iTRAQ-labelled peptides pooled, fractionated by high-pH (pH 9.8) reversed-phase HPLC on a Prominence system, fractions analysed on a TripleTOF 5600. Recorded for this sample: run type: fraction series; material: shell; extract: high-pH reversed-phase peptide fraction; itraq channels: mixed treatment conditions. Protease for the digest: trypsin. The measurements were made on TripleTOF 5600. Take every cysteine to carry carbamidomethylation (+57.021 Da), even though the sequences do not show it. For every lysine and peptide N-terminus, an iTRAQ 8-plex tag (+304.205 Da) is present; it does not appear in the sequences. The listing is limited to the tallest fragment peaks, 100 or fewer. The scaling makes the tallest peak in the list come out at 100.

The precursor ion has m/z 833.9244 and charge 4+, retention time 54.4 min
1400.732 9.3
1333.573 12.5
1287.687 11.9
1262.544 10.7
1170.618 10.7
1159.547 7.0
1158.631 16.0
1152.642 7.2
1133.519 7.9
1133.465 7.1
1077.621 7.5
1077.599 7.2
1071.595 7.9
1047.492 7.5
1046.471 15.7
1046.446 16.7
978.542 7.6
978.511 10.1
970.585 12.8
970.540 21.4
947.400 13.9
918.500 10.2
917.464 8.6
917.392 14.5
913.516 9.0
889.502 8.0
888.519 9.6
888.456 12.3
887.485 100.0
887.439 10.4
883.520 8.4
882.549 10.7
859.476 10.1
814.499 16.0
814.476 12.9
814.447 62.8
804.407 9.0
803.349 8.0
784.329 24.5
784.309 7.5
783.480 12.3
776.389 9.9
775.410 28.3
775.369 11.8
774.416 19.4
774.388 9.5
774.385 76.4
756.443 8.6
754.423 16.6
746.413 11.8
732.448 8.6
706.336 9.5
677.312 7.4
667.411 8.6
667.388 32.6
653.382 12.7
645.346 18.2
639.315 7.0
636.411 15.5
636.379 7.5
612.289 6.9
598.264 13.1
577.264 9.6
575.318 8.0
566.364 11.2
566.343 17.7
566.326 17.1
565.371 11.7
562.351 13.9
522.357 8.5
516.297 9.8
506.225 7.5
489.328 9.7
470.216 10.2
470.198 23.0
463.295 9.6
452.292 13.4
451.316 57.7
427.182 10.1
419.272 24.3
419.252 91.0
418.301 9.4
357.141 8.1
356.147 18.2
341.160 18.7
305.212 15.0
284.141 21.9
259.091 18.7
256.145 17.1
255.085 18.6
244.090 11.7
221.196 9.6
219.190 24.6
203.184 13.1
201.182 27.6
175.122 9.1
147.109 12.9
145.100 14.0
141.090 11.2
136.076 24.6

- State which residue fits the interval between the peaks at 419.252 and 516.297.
  Between the peaks lies a gap of 97.045, matching proline (P), for which the residue mass is 97.053.

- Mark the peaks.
  451.316 is y_1, 566.343 is y_2, 667.388 is y_3, 814.447 is y_4, 913.516 is y_5, 970.540 is y_6, 1071.595 is y_7, 1158.631 is y_8, 1287.687 is y_9, 1400.732 is y_10, 419.252 is b_1, 516.297 is b_2, 645.346 is b_3, 774.388 is b_4, 887.485 is b_5, 1170.618 is b_7, 859.476 is a_5, 244.090 is GAD internal, 341.160 is PWG internal, 470.198 is PWGE internal, 136.076 is Y immonium, 305.212 is cleaved tag

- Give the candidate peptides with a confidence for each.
  NPEEIPWGEAGADYVIESTGVFTDK (0.99)

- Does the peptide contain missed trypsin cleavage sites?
  No, none.